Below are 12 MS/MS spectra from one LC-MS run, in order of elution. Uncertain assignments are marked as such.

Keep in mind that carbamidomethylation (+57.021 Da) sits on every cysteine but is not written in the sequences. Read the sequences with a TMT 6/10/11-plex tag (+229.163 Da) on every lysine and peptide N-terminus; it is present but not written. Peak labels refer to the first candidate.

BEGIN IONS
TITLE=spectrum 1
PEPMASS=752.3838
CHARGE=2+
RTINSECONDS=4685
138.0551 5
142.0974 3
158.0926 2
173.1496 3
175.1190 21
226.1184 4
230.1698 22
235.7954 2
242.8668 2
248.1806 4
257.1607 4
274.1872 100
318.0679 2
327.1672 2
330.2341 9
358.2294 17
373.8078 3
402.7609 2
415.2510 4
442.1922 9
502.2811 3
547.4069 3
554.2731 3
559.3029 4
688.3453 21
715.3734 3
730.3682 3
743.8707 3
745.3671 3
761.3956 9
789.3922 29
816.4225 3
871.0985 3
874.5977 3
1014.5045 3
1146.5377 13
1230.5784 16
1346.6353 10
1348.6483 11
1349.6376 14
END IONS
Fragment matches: y1+ (175.1190); y2+ (274.1872); y6+ (715.3734); y7+ (816.4225); y11+ (1146.5377); b1+ (358.2294); b2+ (415.2510); b3+ (502.2811); b4+ (559.3029); b5+ (688.3453); b6+ (789.3922); b8+ (1014.5045); b10+ (1230.5784); y1-NH3+ (158.0926); y2-NH3+ (257.1607); a1+ (330.2341); a6+ (761.3956); prec-NH3++ (743.8707); internal-PQ (226.1184); internal-TPQ (327.1672); internal-PQTD (442.1922); cleaved tag (230.1698)
Sequence: QGSGETPQTDVR, almost certain, 99%
PTMs: only the fixed ones | Elemental formula: C58[13C]4H103N18[15N]O24 | Protein match: Neutral alpha-glucosidase AB (GANAB, Q14697) | Observed mass: 1502.753 Da | Stretches of unproven order: P7-Q8, T9-D10

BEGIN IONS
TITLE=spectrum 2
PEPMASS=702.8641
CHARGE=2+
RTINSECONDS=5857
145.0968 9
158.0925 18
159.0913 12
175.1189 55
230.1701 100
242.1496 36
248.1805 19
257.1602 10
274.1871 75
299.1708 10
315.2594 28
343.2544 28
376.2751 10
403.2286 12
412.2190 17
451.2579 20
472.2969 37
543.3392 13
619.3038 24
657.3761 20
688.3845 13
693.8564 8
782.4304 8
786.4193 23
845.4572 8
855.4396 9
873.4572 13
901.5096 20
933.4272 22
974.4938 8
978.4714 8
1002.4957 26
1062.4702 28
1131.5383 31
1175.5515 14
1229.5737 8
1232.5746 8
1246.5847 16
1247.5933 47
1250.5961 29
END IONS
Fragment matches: y1+ (175.1189); y2+ (274.1871); y3+ (403.2286); y5+ (619.3038); y8+ (933.4272); y9+ (1062.4702); b1+ (343.2544); b2+ (472.2969); b3+ (543.3392); b4+ (657.3761); b5+ (786.4193); b6+ (873.4572); b7+ (1002.4957); b8+ (1131.5383); y1-NH3+ (158.0925); y2-NH3+ (257.1602); b6-H2O+ (855.4396); a1+ (315.2594); a6+ (845.4572); a7+ (974.4938); prec-H2O++ (693.8564); cleaved tag (230.1701)
Sequence: IEANESEEVR, almost certain, 99%
PTMs: only the fixed ones | Elemental formula: C55[13C]4H98N15[15N]O23 | Protein match: Calpain small subunit 1 (CAPNS1, P04632) | Observed mass: 1403.714 Da | Stretches of unproven order: none

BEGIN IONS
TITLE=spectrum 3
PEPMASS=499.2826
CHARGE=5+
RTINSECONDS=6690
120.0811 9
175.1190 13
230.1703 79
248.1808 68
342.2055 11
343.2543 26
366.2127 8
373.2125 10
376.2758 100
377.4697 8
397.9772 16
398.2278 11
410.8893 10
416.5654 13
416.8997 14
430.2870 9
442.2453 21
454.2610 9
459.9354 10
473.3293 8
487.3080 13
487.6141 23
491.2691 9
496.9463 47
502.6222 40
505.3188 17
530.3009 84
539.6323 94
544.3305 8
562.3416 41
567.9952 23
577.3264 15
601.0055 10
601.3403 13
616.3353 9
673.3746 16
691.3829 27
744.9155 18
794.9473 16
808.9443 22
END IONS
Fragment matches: y1+ (376.2758); y2+ (505.3188); y3+ (562.3416); y4+ (691.3829); b4++ (342.2055); b6++ (442.2453); b9+++ (416.5654); b10+++ (454.2610); b11++ (744.9155); b11+++ (496.9463); b12++ (808.9443); b12+++ (539.6323); b13+++ (577.3264); b14+++ (601.0055); y2-H2O+ (487.3080); y3-H2O+ (544.3305); y4-H2O+ (673.3746); cleaved tag (230.1703); b9+++ isotope (416.8997); b14+++ isotope (601.3403)
Sequence: RPAEAEAHRIQQIAEGEK with an M+1 precursor, almost certain, 99%
PTMs: only the fixed ones | Elemental formula: C101[13C]8H181N31[15N]2O33 | Protein match: Flotillin-2 (FLOT2, Q14254) | Observed mass: 2491.377 Da (M+1 peak) | Stretches of unproven order: R1-E4, A5-E6, A7-R9

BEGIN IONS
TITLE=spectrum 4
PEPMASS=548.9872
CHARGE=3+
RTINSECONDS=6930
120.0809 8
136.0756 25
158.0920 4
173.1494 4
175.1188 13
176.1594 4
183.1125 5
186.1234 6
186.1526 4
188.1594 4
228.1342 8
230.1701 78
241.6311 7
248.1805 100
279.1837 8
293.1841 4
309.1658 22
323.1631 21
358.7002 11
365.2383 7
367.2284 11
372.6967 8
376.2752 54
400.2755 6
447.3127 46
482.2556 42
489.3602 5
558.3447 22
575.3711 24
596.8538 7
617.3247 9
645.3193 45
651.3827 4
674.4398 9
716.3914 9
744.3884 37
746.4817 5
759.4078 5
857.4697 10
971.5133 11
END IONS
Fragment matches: y1+ (376.2752); y2+ (447.3127); y3+ (575.3711); y4+ (674.4398); b1+ (367.2284); b2+ (482.2556); b2++ (241.6311); b3+ (645.3193); b3++ (323.1631); b4+ (744.3884); b4++ (372.6967); b5+ (857.4697); b6+ (971.5133); y3-NH3+ (558.3447); a3+ (617.3247); a4+ (716.3914); internal-LN (228.1342); immonium Y (136.0756); cleaved tag (230.1701)
Sequence: HDYVLNVQAK, almost certain, 99%
PTMs: only the fixed ones | Elemental formula: C69[13C]8H123N17[15N]2O20 | Protein match: Carbonic anhydrase 5B, mitochondrial (CA5B, Q9Y2D0) | Observed mass: 1643.940 Da | Stretches of unproven order: none

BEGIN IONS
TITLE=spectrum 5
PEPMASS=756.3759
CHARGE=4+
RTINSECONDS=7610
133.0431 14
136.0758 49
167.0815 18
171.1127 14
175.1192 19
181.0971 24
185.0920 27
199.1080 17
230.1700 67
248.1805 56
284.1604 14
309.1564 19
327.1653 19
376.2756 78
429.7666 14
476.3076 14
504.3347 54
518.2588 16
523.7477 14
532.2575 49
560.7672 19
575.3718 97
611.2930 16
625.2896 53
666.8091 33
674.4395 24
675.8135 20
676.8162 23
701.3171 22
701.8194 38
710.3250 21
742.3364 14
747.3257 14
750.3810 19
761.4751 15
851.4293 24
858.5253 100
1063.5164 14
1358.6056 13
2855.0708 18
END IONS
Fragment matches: y1+ (376.2756); y2+ (504.3347); y3+ (575.3718); y4+ (674.4395); y5+ (761.4751); y6+ (858.5253); y6++ (429.7666); b2+ (476.3076); b4+ (750.3810); internal-PSV (284.1604); internal-PTQ-H2O (309.1564); internal-PTQ (327.1653); immonium C(cam) (133.0431); immonium Y (136.0758); cleaved tag (230.1700)
Sequence: VFCNM(+15.99)ETGETCVYPTQPSVAQK with an M+2 precursor, highly likely, 85% or VFCNMETGETCVYP(+15.99)TQPSVAQK with an M+2 precursor, less likely, 5%
The site of the modification is ambiguous.
PTMs: oxidation on M5 | Elemental formula: C124[13C]8H208N30[15N]2O42S3 | Protein match: Collagen alpha-1(I) chain (COL1A1, P02452) | Observed mass: 3021.474 Da (M+2 peak) | Stretches of unproven order: V1-F2, C3-N4, M5-Q16

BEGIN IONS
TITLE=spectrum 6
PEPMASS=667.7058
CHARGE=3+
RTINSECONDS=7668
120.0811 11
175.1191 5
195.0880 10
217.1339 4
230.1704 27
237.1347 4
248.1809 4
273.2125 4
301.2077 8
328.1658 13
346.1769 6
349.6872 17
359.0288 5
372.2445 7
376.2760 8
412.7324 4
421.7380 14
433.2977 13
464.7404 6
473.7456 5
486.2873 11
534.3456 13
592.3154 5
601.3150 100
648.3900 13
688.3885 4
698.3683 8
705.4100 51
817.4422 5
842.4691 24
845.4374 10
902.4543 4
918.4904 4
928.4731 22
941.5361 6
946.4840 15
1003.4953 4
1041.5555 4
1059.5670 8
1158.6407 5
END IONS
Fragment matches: y1+ (376.2760); y2+ (433.2977); y3+ (534.3456); y4+ (648.3900); y5+ (705.4100); y6+ (842.4691); y6++ (421.7380); y7+ (941.5361); b1+ (301.2077); b2+ (372.2445); b3+ (486.2873); b4+ (601.3150); b5+ (698.3683); b6+ (845.4374); b7+ (946.4840); b8+ (1059.5670); b9+ (1158.6407); y5-NH3+ (688.3885); y6-H2O++ (412.7324); b7-H2O+ (928.4731); b8-H2O+ (1041.5555); a1+ (273.2125); a6+ (817.4422); a7+ (918.4904); internal-HG (195.0880); internal-VH (237.1347); internal-PFT-H2O (328.1658); internal-PFT (346.1769); immonium F (120.0811); cleaved tag (230.1704)
Sequence: AANDPFTIVHGNTGK with an M+1 precursor, almost certain, 99%
PTMs: only the fixed ones | Elemental formula: C83[13C]8H144N22[15N]2O26 | Protein match: Lymphocyte antigen 75 (LY75, O60449) | Observed mass: 2000.096 Da (M+1 peak) | Stretches of unproven order: none

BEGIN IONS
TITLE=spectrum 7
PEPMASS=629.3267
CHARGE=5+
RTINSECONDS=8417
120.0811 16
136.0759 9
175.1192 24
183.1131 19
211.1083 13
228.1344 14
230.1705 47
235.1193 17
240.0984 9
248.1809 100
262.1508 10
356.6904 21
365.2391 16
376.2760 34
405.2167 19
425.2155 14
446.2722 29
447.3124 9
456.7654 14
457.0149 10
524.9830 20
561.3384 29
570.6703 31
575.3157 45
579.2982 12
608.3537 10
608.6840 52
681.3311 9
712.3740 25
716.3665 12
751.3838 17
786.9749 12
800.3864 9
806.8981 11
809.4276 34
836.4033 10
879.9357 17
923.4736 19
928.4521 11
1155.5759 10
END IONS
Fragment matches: y1+ (175.1192); y2+ (262.1508); y4+ (446.2722); y5+ (575.3157); y6+ (712.3740); y6++ (356.6904); y7+ (809.4276); y7++ (405.2167); y8+ (923.4736); immonium Y (136.0759); cleaved tag (230.1705)
Sequence: LNQSQREELGLIEQAYDNPHEALSR with an M+3 precursor, highly likely, 85% or none of these, less likely, 15%
PTMs: only the fixed ones | Elemental formula: C131[13C]4H216N39[15N]O46 | Protein match: Pre-mRNA-processing-splicing factor 8 (PRPF8, Q6P2Q9) | Observed mass: 3141.597 Da (M+3 peak) | Stretches of unproven order: L1-D17, A22-L23

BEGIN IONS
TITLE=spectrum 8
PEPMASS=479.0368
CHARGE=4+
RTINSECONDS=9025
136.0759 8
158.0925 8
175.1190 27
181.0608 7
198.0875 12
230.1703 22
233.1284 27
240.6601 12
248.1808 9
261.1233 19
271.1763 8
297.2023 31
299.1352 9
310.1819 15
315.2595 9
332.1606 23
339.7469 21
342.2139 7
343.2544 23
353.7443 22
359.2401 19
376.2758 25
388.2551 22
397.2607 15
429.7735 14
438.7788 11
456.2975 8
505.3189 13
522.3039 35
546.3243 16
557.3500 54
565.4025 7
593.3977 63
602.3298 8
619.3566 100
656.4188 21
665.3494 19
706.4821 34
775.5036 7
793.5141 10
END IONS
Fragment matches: y1+ (175.1190); y3+ (359.2401); y4+ (522.3039); y5+ (619.3566); y5++ (310.1819); b1+ (343.2544); b2++ (240.6601); b3+ (593.3977); b3++ (297.2023); b4+ (706.4821); b4++ (353.7443); b5+ (793.5141); b5++ (397.2607); y1-NH3+ (158.0925); y2-NH3+ (271.1763); y3-NH3+ (342.2139); y5-NH3+ (602.3298); b5-H2O+ (775.5036); b5-H2O++ (388.2551); b6-H2O++ (438.7788); b8-H2O++ (546.3243); a1+ (315.2595); a3+ (565.4025); internal-PY-CO (233.1284); internal-PY (261.1233); internal-PYA (332.1606); immonium Y (136.0759); cleaved tag (230.1703)
Sequence: IHLISTQSAIPYALR with an M+1 precursor, almost certain, 99%
PTMs: only the fixed ones | Elemental formula: C85[13C]4H147N22[15N]O23 | Protein match: Fibrinogen gamma chain (FGG, P02679) | Observed mass: 1912.118 Da (M+1 peak) | Stretches of unproven order: T6-I10, A13-L14

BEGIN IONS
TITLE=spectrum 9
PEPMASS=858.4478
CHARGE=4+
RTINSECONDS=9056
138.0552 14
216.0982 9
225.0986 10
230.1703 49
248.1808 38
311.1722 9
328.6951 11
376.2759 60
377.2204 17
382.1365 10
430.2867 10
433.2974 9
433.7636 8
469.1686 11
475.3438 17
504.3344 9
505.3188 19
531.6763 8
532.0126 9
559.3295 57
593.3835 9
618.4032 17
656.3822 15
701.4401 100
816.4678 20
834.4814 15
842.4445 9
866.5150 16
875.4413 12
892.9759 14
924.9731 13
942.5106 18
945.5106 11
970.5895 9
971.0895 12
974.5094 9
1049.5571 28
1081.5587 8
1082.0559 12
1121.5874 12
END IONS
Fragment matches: y1+ (376.2759); y2+ (475.3438); y4+ (701.4401); y5+ (816.4678); y6+ (945.5106); b3+ (559.3295); b13++ (875.4413); b14++ (924.9731); b15++ (974.5094); b17++ (1081.5587); internal-SH (225.0986); internal-HED (382.1365); internal-SHED (469.1686); cleaved tag (230.1703); b17++ isotope (1082.0559)
Sequence: DTLM(+15.99)ISRTPEVTCVVVDVSHEDPEVK with an M+1 precursor, more likely than not, 80% or DTLMISRTP(+15.99)EVTCVVVDVSHEDPEVK with an M+1 precursor, less likely, 10%
The site of the modification is ambiguous.
Observed mass: 3429.762 Da (M+1 peak)

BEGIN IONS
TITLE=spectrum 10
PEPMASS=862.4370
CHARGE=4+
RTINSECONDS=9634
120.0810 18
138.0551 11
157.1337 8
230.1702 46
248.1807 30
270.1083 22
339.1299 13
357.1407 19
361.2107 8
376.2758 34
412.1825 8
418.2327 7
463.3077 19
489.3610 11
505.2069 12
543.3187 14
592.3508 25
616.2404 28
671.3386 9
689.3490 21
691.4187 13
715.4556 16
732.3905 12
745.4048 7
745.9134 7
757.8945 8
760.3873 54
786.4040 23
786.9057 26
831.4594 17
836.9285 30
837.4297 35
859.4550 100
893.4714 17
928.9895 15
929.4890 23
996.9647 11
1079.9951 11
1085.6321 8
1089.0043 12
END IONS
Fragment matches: y1+ (376.2758); y7+ (1085.6321); y7++ (543.3187); y11++ (757.8945); y12++ (786.4040); y13++ (836.9285); y14++ (893.4714); y15++ (928.9895); b1+ (361.2107); b2+ (418.2327); b5+ (689.3490); b6+ (760.3873); b7+ (859.4550); b5-H2O+ (671.3386); a6+ (732.3905); a7+ (831.4594); internal-PGD (270.1083); internal-PGDS (357.1407); immonium F (120.0810); cleaved tag (230.1702); y12++ isotope (786.9057); y13++ isotope (837.4297); y15++ isotope (929.4890)
Sequence: MGPSSAVPGDSMQ(+0.98)LAITGGNEEGFFTTRK with an M+2 precursor, about even, 45% or MGPSSAVPGDSMQLAITGGNEEGFFTTRK with an M+3 precursor, about even, 45%
Either deamidation, or the instrument picked a heavier isotope.
Protein match: Isoform C of Fibulin-1 (FBLN1, P23142-4) | Observed mass: 3445.719 Da (M+2 peak)

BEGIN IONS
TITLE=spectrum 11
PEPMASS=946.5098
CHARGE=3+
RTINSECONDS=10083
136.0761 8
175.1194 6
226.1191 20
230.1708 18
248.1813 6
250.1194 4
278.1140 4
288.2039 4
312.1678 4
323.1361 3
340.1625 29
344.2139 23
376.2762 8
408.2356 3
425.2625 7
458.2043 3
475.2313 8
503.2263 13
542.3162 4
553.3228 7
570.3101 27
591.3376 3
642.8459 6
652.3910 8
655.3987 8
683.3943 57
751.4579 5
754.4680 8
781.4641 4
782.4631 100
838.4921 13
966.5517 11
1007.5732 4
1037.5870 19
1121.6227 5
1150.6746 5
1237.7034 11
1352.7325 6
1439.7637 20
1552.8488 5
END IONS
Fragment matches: y1+ (175.1194); y2+ (288.2039); y3+ (425.2625); y4+ (553.3228); y5+ (652.3910); y6+ (751.4579); y7+ (838.4921); y8+ (966.5517); y9+ (1037.5870); y10+ (1150.6746); y11+ (1237.7034); y12+ (1352.7325); y13+ (1439.7637); y14+ (1552.8488); b1+ (344.2139); b3+ (570.3101); b4+ (683.3943); b5+ (782.4631); b7+ (1007.5732); b8+ (1121.6227); y3-NH3+ (408.2356); a3+ (542.3162); a4+ (655.3987); a5+ (754.4680); internal-PQ (226.1191); internal-NY-CO (250.1194); internal-NY (278.1140); internal-PQN (340.1625); internal-PQNY (503.2263); immonium Y (136.0761); cleaved tag (230.1708)
Sequence: NPELVPQNYISDSLAQSVVQHLR with an M+1 precursor, almost certain, 99%
PTMs: only the fixed ones | Elemental formula: C122[13C]4H203N34[15N]O39 | Protein match: von Willebrand factor A domain-containing protein 8 (VWA8, A3KMH1) | Observed mass: 2836.508 Da (M+1 peak) | Stretches of unproven order: P2-E3, P6-Q7

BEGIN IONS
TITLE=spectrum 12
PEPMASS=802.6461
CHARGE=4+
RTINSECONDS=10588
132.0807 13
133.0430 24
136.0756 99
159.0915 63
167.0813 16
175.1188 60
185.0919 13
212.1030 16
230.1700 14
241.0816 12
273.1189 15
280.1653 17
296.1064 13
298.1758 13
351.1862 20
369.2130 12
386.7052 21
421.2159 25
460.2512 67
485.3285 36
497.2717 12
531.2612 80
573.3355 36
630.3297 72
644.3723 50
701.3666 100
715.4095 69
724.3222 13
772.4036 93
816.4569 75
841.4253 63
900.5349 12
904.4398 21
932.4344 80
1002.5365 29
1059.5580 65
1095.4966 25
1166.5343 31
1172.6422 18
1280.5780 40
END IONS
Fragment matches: y1+ (175.1188); y4+ (460.2512); y5+ (573.3355); y6+ (644.3723); y7+ (715.4095); y8+ (816.4569); y9+ (1002.5365); y10+ (1059.5580); y11+ (1172.6422); b3+ (531.2612); b4+ (630.3297); b5+ (701.3666); b6+ (772.4036); b7+ (932.4344); b8+ (1095.4966); b9+ (1166.5343); b10+ (1280.5780); y2-NH3+ (273.1189); a7+ (904.4398); internal-PS-H2O (167.0813); internal-PS (185.0919); internal-NP (212.1030); internal-PSL-H2O (280.1653); internal-PSL (298.1758); internal-PSLA (369.2130); internal-PSLAQ (497.2717); immonium C(cam) (133.0430); immonium Y (136.0756); immonium W (159.0915); cleaved tag (230.1700)
Sequence: EGDVAACYANPSLAQEELGWTAALGLDR with an M+1 precursor, almost certain, 98%
PTMs: only the fixed ones | Elemental formula: C136[13C]4H217N36[15N]O47S | Protein match: UDP-glucose 4-epimerase (GALE, Q14376) | Observed mass: 3206.555 Da (M+1 peak) | Stretches of unproven order: E1-D3, P11-E17, G25-D27

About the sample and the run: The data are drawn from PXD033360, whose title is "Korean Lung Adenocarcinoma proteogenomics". Biological source: Homo sapiens. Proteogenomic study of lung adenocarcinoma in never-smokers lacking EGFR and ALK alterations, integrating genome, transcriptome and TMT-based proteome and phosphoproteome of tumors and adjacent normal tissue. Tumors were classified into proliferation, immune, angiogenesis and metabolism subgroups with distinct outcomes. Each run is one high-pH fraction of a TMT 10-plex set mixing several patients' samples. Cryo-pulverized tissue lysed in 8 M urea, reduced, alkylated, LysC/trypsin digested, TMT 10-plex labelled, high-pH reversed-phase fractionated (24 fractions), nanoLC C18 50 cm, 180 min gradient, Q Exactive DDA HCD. Recorded for this sample: material: lung tissue; clinical group: never-smoker lung adenocarcinoma without EGFR or ALK alteration; extract: tryptic peptides, high-pH reversed-phase fraction, global proteome; fraction: 1. The protein sample was treated with trypsin for digestion. Spectra from Q Exactive, fragmentation method HCD.